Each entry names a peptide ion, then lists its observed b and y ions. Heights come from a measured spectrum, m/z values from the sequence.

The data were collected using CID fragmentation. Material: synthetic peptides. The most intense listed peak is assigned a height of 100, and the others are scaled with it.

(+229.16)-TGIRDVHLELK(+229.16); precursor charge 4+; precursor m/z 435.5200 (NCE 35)
mz:245.184 int:4 y2²⁺
mz:366.247 int:16 y4²⁺
mz:376.276 int:51 y1
mz:386.729 int:93 b5²⁺
mz:388.239 int:11 b2
mz:484.311 int:44 y6²⁺
mz:489.360 int:82 y2
mz:504.793 int:100 b7²⁺
mz:561.335 int:24 b8²⁺
mz:618.402 int:31 y3
mz:619.875 int:20 y8²⁺
mz:731.486 int:5 y4

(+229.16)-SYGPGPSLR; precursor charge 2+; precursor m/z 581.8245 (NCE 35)
mz:175.119 int:24 y1
mz:236.648 int:7 y4²⁺
mz:288.203 int:8 y2
mz:313.685 int:2 y6²⁺
mz:317.202 int:33 b1
mz:375.235 int:2 y3
mz:423.727 int:2 y8²⁺
mz:472.288 int:19 y4
mz:480.266 int:48 b2
mz:529.309 int:10 y5
mz:537.287 int:100 b3
mz:626.362 int:47 y6
mz:634.340 int:6 b4
mz:683.383 int:66 y7
mz:691.361 int:97 b5
mz:788.414 int:1 b6
mz:846.447 int:70 y8
mz:875.446 int:69 b7
mz:988.530 int:62 b8

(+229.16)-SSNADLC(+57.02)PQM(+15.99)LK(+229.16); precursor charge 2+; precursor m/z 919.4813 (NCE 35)
mz:376.276 int:25 y1
mz:518.277 int:12 b3
mz:589.314 int:12 b4
mz:704.341 int:100 b5
mz:817.425 int:38 b6
mz:861.507 int:38 y5
mz:977.456 int:50 b7
mz:1021.537 int:12 y6
mz:1134.621 int:50 y7

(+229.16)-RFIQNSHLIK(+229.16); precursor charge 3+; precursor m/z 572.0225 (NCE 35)
mz:370.255 int:6 y4²⁺
mz:376.276 int:31 y1
mz:386.271 int:2 b1
mz:387.745 int:5 b4²⁺
mz:413.771 int:4 y5²⁺
mz:444.766 int:5 b5²⁺
mz:470.793 int:2 y6²⁺
mz:488.282 int:21 b6²⁺
mz:489.360 int:66 y2
mz:533.340 int:5 b2
mz:534.822 int:7 y7²⁺
mz:556.812 int:100 b7²⁺
mz:591.364 int:4 y8²⁺
mz:602.444 int:41 y3
mz:613.354 int:55 b8²⁺
mz:646.424 int:3 b3
mz:664.898 int:2 y9²⁺
mz:669.896 int:15 b9²⁺
mz:739.503 int:7 y4
mz:774.482 int:2 b4
mz:826.535 int:2 y5
mz:888.525 int:3 b5
mz:940.578 int:1 y6
mz:975.557 int:6 b6
mz:1112.616 int:2 b7

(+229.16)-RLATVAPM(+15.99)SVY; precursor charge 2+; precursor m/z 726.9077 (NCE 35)
mz:281.150 int:1 y2
mz:368.182 int:1 y3
mz:385.758 int:3 b5²⁺
mz:386.271 int:4 b1
mz:421.276 int:6 b6²⁺
mz:469.803 int:4 b7²⁺
mz:499.355 int:2 b2
mz:543.321 int:21 b8²⁺
mz:570.393 int:5 b3
mz:586.837 int:54 b9²⁺
mz:612.270 int:22 y5
mz:636.371 int:100 b10²⁺
mz:671.440 int:4 b4
mz:683.307 int:8 y6
mz:770.509 int:25 b5
mz:841.546 int:74 b6
mz:1085.634 int:5 b8
mz:1172.666 int:3 b9

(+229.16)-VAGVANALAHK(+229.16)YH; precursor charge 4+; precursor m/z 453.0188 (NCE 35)
mz:156.077 int:4 y1
mz:319.140 int:2 y2
mz:329.239 int:2 b1
mz:333.198 int:3 y6³⁺
mz:338.703 int:1 y3²⁺
mz:356.877 int:3 y7³⁺
mz:394.891 int:24 y8³⁺
mz:400.276 int:6 b2
mz:418.570 int:59 y9³⁺
mz:442.751 int:46 y5²⁺
mz:457.297 int:23 b3
mz:470.600 int:1 y11³⁺
mz:497.645 int:2 b11³⁺
mz:499.293 int:63 y6²⁺
mz:534.811 int:41 y7²⁺
mz:552.000 int:11 b12³⁺
mz:556.366 int:63 b4
mz:591.833 int:100 y8²⁺
mz:627.403 int:56 b5
mz:676.398 int:1 y3
mz:741.446 int:4 b6
mz:812.483 int:3 b7
mz:813.457 int:1 y4

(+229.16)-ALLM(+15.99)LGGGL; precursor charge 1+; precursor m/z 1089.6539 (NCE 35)
mz:414.291 int:36 b2
mz:416.250 int:3 y5
mz:527.375 int:77 b3
mz:563.286 int:3 y6
mz:674.411 int:70 b4
mz:676.370 int:4 y7
mz:787.495 int:73 b5
mz:789.454 int:10 y8
mz:844.516 int:49 b6
mz:901.538 int:48 b7
mz:958.559 int:100 b8

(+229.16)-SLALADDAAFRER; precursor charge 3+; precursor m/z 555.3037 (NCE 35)
mz:175.119 int:6 y1
mz:230.635 int:2 y3²⁺
mz:304.162 int:4 y2
mz:317.202 int:2 b1
mz:339.688 int:3 y5²⁺
mz:375.206 int:100 y6²⁺
mz:430.286 int:2 b2
mz:432.720 int:50 y7²⁺
mz:490.233 int:3 y8²⁺
mz:501.323 int:10 b3
mz:582.294 int:2 y10²⁺
mz:607.331 int:2 y4
mz:614.407 int:13 b4
mz:617.812 int:4 y11²⁺
mz:674.354 int:3 y12²⁺
mz:678.368 int:1 y5
mz:680.875 int:5 b11²⁺
mz:685.445 int:6 b5
mz:745.396 int:21 b12²⁺
mz:749.405 int:2 y6
mz:800.472 int:31 b6
mz:864.432 int:1 y7
mz:915.498 int:24 b7

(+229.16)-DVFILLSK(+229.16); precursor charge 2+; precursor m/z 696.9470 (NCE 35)
mz:345.197 int:64 b1
mz:376.276 int:28 y1
mz:444.266 int:49 b2
mz:463.308 int:77 y2
mz:576.392 int:75 y3
mz:591.334 int:100 b3
mz:689.476 int:51 y4
mz:704.418 int:63 b4
mz:802.560 int:51 y5
mz:817.502 int:78 b5
mz:930.586 int:43 b6
mz:949.628 int:61 y6
mz:1017.618 int:13 b7
mz:1048.697 int:25 y7

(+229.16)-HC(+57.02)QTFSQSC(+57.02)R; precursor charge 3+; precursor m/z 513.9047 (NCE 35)
mz:175.119 int:3 y1
mz:264.134 int:4 b2²⁺
mz:319.140 int:5 y5²⁺
mz:328.163 int:43 b3²⁺
mz:335.150 int:4 y2
mz:367.229 int:33 b1
mz:378.687 int:44 b4²⁺
mz:392.674 int:7 y6²⁺
mz:422.182 int:30 y3
mz:443.198 int:45 y7²⁺
mz:452.221 int:21 b5²⁺
mz:495.737 int:44 b6²⁺
mz:527.260 int:13 b2
mz:550.240 int:34 y4
mz:559.766 int:9 b7²⁺
mz:587.242 int:19 y9²⁺
mz:603.282 int:7 b8²⁺
mz:637.272 int:100 y5
mz:655.318 int:9 b3
mz:683.297 int:10 b9²⁺
mz:756.366 int:11 b4
mz:784.341 int:42 y6
mz:885.388 int:21 y7
mz:903.434 int:4 b5
mz:1013.447 int:1 y8

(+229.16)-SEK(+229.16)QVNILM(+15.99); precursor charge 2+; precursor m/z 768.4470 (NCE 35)
mz:279.137 int:3 y2
mz:317.202 int:1 b1
mz:446.245 int:5 b2
mz:466.284 int:6 b4²⁺
mz:506.264 int:1 y4
mz:515.818 int:15 b5²⁺
mz:572.840 int:51 b6²⁺
mz:629.382 int:93 b7²⁺
mz:685.924 int:100 b8²⁺
mz:803.503 int:3 b3
mz:931.561 int:5 b4
mz:1030.630 int:10 b5
mz:1090.649 int:3 y7
mz:1144.673 int:6 b6
mz:1257.757 int:6 b7
mz:1370.841 int:2 b8

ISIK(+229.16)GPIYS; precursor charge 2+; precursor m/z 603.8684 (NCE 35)
mz:201.123 int:2 b2
mz:269.113 int:31 y2
mz:314.207 int:2 b3
mz:382.197 int:2 y3
mz:413.273 int:16 b6²⁺
mz:447.268 int:14 y6²⁺
mz:469.815 int:43 b7²⁺
mz:479.250 int:25 y4
mz:503.810 int:53 y7²⁺
mz:536.271 int:50 y5
mz:547.326 int:22 y8²⁺
mz:551.347 int:100 b8²⁺
mz:671.465 int:92 b4
mz:728.487 int:34 b5
mz:825.540 int:6 b6
mz:893.529 int:34 y6
mz:938.624 int:57 b7
mz:1006.613 int:5 y7

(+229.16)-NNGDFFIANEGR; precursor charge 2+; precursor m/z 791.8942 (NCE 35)
mz:232.140 int:5 y2
mz:344.213 int:9 b1
mz:361.183 int:4 y3
mz:458.256 int:10 b2
mz:475.226 int:4 y4
mz:515.278 int:4 b3
mz:546.263 int:13 y5
mz:630.304 int:100 b4
mz:659.347 int:8 y6
mz:777.373 int:16 b5
mz:806.416 int:8 y7
mz:924.441 int:34 b6
mz:953.484 int:100 y8
mz:1037.525 int:26 b7
mz:1068.511 int:4 y9
mz:1108.562 int:16 b8
mz:1125.532 int:13 y10
mz:1222.605 int:9 b9
mz:1239.575 int:11 y11
mz:1351.648 int:15 b10
mz:1408.669 int:7 b11

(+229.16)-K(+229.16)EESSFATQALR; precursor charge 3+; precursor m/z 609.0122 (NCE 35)
mz:175.119 int:5 y1
mz:288.203 int:3 y2
mz:294.677 int:9 y5²⁺
mz:358.739 int:30 b2²⁺
mz:359.240 int:13 y3
mz:423.260 int:38 b3²⁺
mz:466.776 int:19 b4²⁺
mz:487.299 int:9 y4
mz:510.292 int:34 b5²⁺
mz:583.827 int:54 b6²⁺
mz:587.428 int:10 b1
mz:588.346 int:30 y5
mz:619.804 int:59 y11²⁺
mz:659.383 int:23 y6
mz:669.869 int:27 b8²⁺
mz:716.471 int:4 b2
mz:733.898 int:92 b9²⁺
mz:769.417 int:100 b10²⁺
mz:806.452 int:15 y7
mz:825.959 int:42 b11²⁺
mz:845.513 int:3 b3
mz:893.484 int:14 y8
mz:980.516 int:27 y9
mz:1019.577 int:3 b5
mz:1109.559 int:13 y10
mz:1166.646 int:1 b6
mz:1237.683 int:5 b7
mz:1238.601 int:10 y11
mz:1338.731 int:1 b8